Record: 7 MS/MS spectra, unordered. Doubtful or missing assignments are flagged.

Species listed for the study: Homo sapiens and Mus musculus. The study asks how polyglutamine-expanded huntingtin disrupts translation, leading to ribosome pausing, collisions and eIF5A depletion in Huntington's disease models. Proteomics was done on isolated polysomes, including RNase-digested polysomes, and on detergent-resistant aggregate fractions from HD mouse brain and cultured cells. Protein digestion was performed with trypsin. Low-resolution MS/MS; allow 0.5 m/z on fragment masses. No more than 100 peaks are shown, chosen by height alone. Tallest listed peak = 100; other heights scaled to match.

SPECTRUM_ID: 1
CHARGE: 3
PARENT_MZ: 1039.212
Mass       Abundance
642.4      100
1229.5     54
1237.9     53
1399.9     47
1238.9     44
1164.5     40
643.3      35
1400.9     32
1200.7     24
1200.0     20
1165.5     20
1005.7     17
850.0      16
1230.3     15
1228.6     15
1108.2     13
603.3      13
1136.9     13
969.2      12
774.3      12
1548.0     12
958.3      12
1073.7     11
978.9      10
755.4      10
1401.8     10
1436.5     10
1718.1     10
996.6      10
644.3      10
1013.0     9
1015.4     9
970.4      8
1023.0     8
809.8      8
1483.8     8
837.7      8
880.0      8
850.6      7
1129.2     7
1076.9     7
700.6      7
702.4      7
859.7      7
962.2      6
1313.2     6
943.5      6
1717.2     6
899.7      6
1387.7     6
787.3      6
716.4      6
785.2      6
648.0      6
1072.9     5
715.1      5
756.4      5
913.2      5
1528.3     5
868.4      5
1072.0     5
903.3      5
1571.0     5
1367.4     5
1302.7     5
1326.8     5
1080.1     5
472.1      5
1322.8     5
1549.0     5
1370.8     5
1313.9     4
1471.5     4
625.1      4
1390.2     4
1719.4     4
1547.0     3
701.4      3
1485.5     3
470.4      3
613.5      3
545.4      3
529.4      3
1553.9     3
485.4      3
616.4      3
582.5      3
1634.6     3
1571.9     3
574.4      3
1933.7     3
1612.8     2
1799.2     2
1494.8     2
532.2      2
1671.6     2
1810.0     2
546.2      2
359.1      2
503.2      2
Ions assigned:
* 545.4 = y4
* 642.4 = y5
* 755.4 = y6
* 1073.7 = y9
* 616.4 = y11^2
* 1302.7 = y12
* 1399.9 = y13
* 1547.0 = y14
* 774.3 = y14^2
* 574.4 = b5
* 702.4 = b6
* 978.9 = b18^2
* 1237.9 = b23^2
* 1471.5 = b27^2
* 850.0 = b15-18^2
* 1013.0 = b19-18^2
* 1228.6 = b23-18^2
* 643.3 = y5 13C
* 756.4 = y6 13C
* 1400.9 = y13 13C
Top hit: [Carbamyl]-GTKPFKPLEQLMGVFPAASGNFLPPSWR
Match confidence: 30%

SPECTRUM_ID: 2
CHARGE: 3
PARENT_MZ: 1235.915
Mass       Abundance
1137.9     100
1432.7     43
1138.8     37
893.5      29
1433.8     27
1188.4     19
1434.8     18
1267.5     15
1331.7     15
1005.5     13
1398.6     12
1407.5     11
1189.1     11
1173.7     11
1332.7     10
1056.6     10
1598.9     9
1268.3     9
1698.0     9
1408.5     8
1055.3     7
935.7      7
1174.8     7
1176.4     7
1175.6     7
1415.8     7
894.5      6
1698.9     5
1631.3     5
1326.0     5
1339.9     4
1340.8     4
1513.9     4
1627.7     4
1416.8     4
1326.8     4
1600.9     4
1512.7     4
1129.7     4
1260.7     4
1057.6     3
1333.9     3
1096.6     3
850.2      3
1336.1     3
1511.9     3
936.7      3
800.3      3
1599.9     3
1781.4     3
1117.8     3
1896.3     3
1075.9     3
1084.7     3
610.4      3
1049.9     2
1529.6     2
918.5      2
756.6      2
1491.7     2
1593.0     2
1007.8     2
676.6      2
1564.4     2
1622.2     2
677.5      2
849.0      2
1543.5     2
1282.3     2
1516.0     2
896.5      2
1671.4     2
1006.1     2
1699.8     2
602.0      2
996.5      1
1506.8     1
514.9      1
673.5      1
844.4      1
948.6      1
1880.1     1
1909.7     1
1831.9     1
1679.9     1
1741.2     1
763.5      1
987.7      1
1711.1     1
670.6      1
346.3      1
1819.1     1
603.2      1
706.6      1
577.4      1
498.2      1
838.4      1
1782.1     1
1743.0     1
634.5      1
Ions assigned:
* 610.4 = y4
* 893.5 = y6
* 1056.6 = y7
* 1339.9 = y9
* 1598.9 = y12
* 1137.9 = y19^2
* 1188.4 = y20^2
* 1267.5 = y22^2
* 1173.7 = b11
* 1260.7 = b12
* 1331.7 = b13
* 1432.7 = b14
* 1326.0 = b26^2
* 1407.5 = b27^2
* 1117.8 = b23-18^2
* 1398.6 = b27-18^2
* 918.5 = a8
* 1005.5 = y16^2 or b20^2
* 1698.0 = b17 or y13
* 894.5 = y6 13C
* 1057.6 = y7 13C
* 1174.8 = b11 13C
* 1332.7 = b13 13C
* 1340.8 = y9 13C
* 1433.8 = b14 13C
* 1599.9 = y12 13C
Top hit: [Carbamyl]-DLDFSTSHGAVSATPPAPTLVSGDPWYPWYNWK
Match confidence: 30%

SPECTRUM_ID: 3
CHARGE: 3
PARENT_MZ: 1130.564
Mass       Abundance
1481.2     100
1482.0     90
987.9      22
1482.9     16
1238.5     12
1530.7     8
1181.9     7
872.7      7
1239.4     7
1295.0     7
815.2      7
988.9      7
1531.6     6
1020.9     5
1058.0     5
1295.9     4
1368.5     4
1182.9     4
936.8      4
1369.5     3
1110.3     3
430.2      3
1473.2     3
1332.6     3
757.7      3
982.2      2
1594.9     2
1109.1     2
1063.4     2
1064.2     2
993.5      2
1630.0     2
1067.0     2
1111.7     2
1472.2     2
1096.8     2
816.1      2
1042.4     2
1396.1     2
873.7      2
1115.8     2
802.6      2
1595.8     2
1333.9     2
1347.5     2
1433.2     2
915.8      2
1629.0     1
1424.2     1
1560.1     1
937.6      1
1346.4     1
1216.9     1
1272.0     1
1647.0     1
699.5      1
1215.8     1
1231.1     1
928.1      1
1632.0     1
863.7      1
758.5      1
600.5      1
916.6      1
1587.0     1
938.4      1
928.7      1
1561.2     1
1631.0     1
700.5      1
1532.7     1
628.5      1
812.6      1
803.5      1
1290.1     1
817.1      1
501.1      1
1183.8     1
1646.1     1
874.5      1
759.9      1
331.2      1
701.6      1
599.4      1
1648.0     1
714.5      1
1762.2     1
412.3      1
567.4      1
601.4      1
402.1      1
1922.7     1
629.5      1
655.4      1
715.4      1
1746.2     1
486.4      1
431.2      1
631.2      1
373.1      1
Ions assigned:
* 757.7 = y13^2
* 936.8 = y16^2
* 993.5 = y17^2
* 1181.9 = y20^2
* 1238.5 = y21^2
* 1295.0 = y22^2
* 1368.5 = y23^2
* 1481.2 = y25^2
* 987.9 = y25^3
* 1530.7 = y26^2
* 1063.4 = y27^3
* 430.2 = b4
* 431.2 = b4 13C
Top hit: TTQVPQFILDDFIQN[Deamidated]DRAAEC[Carbamidomethyl]NIVVTQPR
Match confidence: 50%
Could also be: TTQVPQFILDDFIQNDRAAEC[Carbamidomethyl]N[Deamidated]IVVTQPR (prob. 40%)

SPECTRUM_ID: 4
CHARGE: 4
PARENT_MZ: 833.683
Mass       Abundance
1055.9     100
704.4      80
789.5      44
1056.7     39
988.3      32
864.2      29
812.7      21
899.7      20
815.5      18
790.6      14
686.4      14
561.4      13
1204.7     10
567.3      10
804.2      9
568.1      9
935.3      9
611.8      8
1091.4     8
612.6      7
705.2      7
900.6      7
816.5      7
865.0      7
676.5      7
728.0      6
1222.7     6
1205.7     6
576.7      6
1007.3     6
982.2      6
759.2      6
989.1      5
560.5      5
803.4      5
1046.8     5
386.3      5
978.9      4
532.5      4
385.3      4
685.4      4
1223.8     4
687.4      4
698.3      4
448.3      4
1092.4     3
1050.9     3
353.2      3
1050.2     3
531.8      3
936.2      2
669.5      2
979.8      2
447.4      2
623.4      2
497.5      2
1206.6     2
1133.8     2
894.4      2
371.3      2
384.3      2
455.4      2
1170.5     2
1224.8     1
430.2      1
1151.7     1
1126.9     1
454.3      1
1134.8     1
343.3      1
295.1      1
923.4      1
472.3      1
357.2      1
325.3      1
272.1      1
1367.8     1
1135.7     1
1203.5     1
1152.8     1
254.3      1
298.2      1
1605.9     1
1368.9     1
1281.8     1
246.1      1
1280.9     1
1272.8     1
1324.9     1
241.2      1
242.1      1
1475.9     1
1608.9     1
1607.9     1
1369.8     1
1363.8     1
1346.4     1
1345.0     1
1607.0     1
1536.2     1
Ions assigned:
* 448.3 = y3
* 704.4 = y5
* 899.7 = y18^2
* 935.3 = y19^2
* 1007.3 = y21^2
* 1055.9 = y22^2
* 1091.4 = y23^2
* 728.0 = y23^3
* 988.3 = y33^3
* 1050.2 = y35^3
* 1222.7 = b15
* 611.8 = b15^2
* 803.4 = b20^2
* 686.4 = y5-18
* 1204.7 = b15-18
* 815.5 = y16^2 or y6-18
* 864.2 = y17^2 or y28-18^3
* 705.2 = y5 13C
* 1205.7 = b15-18 13C
* 1223.8 = b15 13C
Top hit: LASVPAGGAVAVSAAPGSAAPAAGSAPAAAEEKKDE[Carbamidomethyl]K
Match confidence: 15%
Could also be: LASVPAGGAVAVSAAPGSAAPAAGSAPAAAEEKKD[Carbamidomethyl]EK (prob. 15%)

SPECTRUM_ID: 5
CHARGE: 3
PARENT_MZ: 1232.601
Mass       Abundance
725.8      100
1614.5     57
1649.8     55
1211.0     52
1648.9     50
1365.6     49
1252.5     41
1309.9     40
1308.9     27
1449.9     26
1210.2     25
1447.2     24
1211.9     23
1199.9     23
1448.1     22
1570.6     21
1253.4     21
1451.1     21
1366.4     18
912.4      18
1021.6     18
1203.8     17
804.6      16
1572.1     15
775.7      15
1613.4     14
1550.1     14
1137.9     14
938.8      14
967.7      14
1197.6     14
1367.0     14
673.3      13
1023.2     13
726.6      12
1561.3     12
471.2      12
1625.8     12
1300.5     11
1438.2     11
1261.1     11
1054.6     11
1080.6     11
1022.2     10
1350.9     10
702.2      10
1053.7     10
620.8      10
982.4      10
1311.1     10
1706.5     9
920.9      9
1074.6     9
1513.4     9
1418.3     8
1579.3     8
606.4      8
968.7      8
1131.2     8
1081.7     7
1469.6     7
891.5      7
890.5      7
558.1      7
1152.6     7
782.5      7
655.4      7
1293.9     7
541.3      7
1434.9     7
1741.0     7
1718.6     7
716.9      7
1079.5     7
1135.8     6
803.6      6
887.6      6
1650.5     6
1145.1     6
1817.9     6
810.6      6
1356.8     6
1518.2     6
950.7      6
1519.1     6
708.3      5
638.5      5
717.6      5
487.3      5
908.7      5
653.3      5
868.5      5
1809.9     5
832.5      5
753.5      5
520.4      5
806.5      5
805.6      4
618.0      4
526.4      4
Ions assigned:
* 753.5 = y6
* 938.8 = y8
* 1449.9 = y13
* 725.8 = y13^2
* 920.9 = y16^2
* 1021.6 = y18^2
* 1252.5 = y22^2
* 1308.9 = y23^2
* 1365.6 = y24^2
* 1447.2 = y25^2
* 1613.4 = y28^2
* 1648.9 = y29^2
* 471.2 = b4
* 558.1 = b5
* 673.3 = b6
* 1080.6 = b9
* 1074.6 = b18^2
* 655.4 = b6-18
* 1081.7 = b9 13C
* 1451.1 = y13 13C
Top hit: [Carbamyl]-ENLASDMYLISQMDSDQYVPITTVANLDHIKK
Match confidence: 85%
PTMs: carbamylation on the N-terminus
Calculated mass: 3694.7859 Da

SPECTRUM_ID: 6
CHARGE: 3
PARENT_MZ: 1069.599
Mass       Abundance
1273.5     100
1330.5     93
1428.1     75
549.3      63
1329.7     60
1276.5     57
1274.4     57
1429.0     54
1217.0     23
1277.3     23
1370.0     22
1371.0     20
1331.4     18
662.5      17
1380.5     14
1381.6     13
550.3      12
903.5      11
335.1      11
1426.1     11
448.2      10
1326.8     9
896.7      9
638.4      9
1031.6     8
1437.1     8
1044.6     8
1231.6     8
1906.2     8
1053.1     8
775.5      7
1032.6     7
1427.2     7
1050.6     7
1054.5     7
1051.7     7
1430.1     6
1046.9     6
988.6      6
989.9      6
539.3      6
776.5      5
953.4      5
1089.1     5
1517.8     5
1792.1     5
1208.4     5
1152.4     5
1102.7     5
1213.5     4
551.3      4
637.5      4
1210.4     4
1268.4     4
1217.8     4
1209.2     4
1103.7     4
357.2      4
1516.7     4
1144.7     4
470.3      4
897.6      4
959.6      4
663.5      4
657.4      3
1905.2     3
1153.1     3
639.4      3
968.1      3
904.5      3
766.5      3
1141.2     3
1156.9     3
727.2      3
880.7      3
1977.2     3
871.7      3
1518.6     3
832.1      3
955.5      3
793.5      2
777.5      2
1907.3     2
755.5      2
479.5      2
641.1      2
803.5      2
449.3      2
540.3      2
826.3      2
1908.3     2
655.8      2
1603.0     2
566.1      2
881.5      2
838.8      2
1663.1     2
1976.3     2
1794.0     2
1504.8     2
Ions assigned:
* 335.1 = y2
* 448.2 = y3
* 549.3 = y4
* 662.5 = y5
* 775.5 = y6
* 903.5 = y7
* 1031.6 = y8
* 1102.7 = y9
* 1231.6 = y10
* 1276.5 = y22^2
* 1426.1 = y25^2
* 357.2 = b3
* 470.3 = b4
* 832.1 = b15^2
* 1792.1 = b16
* 896.7 = b16^2
* 1905.2 = b17
* 1053.1 = b19^2
* 1217.0 = b22^2
* 1273.5 = b23^2
* 1329.7 = b24^2
* 1380.5 = b25^2
* 1437.1 = b26^2
* 1213.5 = y10-18
* 539.3 = b5-18
* 638.4 = b6-18
* 1050.6 = a10
* 1044.6 = b19-17^2 or b19-18^2
* 449.3 = y3 13C
* 540.3 = b5-18 13C
* 550.3 = y4 13C
* 639.4 = b6-18 13C
* 663.5 = y5 13C
* 904.5 = y7 13C
Top hit: [Carbamyl]-SILLSVPLLVVDNKQEIAEAQQLITIC[Carbamidomethyl]R
Match confidence: 50%

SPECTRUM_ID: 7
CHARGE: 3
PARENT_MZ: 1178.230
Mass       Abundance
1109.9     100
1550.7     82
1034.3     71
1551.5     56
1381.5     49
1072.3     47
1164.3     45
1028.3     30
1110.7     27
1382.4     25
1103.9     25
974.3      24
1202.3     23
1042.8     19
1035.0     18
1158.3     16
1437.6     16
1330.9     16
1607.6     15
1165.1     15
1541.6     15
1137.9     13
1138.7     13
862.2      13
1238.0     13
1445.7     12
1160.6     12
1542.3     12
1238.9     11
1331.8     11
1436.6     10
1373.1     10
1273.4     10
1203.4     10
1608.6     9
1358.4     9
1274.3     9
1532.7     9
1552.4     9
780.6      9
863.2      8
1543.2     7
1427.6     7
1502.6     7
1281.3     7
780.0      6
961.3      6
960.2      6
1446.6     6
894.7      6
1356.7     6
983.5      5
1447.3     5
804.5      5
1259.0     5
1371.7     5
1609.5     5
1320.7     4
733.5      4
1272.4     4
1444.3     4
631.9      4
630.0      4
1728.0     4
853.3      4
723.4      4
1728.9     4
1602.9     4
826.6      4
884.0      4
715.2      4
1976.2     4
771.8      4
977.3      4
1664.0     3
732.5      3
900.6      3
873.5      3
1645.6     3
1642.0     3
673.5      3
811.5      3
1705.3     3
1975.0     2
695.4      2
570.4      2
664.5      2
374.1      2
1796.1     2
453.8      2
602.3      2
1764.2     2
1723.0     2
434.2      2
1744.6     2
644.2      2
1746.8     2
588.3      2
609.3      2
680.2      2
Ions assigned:
* 733.5 = y7
* 804.5 = y8
* 630.0 = y12^2
* 780.0 = y15^2
* 974.3 = y18^2
* 1202.3 = y22^2
* 1238.0 = y23^2
* 1273.4 = y24^2
* 1330.9 = y25^2
* 1381.5 = y26^2
* 1445.7 = y27^2
* 1550.7 = y29^2
* 1034.3 = y29^3
* 1607.6 = y30^2
* 1664.0 = y31^2
* 1109.9 = y31^3
* 434.2 = b3
* 873.5 = b7
* 1746.8 = b15
* 1975.0 = b17
* 1072.3 = y30^3 or y20-17^2
* 1137.9 = y21^2 or b20^2
* 1436.6 = y27-17^2 or y27-18^2
Top hit: [Carbamyl]-YLNPLQTDAAENNVC[Carbamidomethyl]DINSVHGLFATGTIEGR
Match confidence: 85%
PTMs: carbamylation on the N-terminus and carbamidomethylation on C15
Calculated mass: 3531.6689 Da